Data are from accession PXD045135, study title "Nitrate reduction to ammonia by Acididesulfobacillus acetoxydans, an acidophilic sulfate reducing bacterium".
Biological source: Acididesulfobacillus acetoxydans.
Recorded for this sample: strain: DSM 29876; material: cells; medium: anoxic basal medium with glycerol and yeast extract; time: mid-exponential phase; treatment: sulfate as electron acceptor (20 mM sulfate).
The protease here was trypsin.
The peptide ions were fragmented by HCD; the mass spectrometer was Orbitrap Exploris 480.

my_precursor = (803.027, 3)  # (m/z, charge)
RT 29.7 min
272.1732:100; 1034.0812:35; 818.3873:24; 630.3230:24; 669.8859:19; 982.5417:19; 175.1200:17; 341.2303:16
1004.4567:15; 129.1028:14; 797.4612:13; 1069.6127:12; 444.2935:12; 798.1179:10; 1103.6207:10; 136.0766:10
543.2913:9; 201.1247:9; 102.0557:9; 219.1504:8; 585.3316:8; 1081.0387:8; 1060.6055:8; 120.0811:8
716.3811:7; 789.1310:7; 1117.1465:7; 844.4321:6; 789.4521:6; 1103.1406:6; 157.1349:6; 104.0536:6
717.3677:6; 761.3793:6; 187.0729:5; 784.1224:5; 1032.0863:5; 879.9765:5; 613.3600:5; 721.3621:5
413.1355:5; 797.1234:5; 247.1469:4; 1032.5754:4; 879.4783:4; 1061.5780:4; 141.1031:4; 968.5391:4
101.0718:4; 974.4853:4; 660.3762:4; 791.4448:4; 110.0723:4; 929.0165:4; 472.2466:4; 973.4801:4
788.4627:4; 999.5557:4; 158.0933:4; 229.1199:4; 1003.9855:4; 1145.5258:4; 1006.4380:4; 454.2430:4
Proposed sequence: DLKDLMQEGDEEGEGMSGVDPR
Assignment confidence: 99%
Runners-up: none
PTMs: none; Molecular formula: C96H155N27O41S2; Calculated mass: 2406.0315 Da; Explained intensity: 44%; Backbone bonds with an ion: 14 of 21; Source protein: PrkA serine protein kinase C-terminal domain (DEACI_1900, A0A8S0XBH5); Location: 393-414; Order taken from the database: D1-L2, K3-D4, G9-D10, G13-E14, G18-D20
Fragment assignments: 175.1200 = y1, 272.1732 = y2, 543.2913 = y5, 630.3230 = y6, 761.3793 = y7, 818.3873 = y8, 1004.4567 = y10, 229.1199 = b2, 472.2466 = b4, 585.3316 = b5, 716.3811 = b6, 844.4321 = b7, 973.4801 = b8, 1145.5258 = b10, 158.0933 = y1-NH3, 201.1247 = a2, 101.0718 = immonium Q, 102.0557 = immonium E, 104.0536 = immonium M, 974.4853 = b8 M+1
Another precursor seems to contribute: AIRPLVQAFGERPQALSEVGLR [z=3] - 341.2303 = b3, 444.2935 = y4, 660.3762 = y6, 1069.6127 = y10